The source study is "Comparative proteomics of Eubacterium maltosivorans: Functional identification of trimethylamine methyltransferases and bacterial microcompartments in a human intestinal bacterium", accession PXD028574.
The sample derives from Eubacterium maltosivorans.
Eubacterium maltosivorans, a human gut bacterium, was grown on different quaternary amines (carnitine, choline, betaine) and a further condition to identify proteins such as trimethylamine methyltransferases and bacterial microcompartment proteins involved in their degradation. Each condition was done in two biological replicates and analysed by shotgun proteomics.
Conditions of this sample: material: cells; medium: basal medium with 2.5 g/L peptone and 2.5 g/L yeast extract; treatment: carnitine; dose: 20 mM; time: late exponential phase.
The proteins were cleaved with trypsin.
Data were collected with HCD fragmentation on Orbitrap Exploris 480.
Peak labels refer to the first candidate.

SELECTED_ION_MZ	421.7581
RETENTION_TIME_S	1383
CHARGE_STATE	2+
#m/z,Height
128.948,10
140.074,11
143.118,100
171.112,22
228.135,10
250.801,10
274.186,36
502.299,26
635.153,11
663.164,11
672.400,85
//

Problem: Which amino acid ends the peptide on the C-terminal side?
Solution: That is arginine (R).

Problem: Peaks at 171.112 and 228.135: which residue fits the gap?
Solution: Gap 57.023: glycine (G), residue mass 57.021.

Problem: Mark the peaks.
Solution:
y2+ +VR	274.186
y4+ +ID	502.299
y6+ +GI	672.400
b2+ +GI	171.112
b3+ +G	228.135
a2+	143.118

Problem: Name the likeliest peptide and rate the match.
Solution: GIGIIDVR (0.98)

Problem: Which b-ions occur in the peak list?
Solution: b2 and b3.

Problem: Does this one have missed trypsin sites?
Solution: The peptide contains none.

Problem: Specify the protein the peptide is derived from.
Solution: HPr kinase/phosphorylase (hprK, A0A4V1GMG9), residues 209 to 216.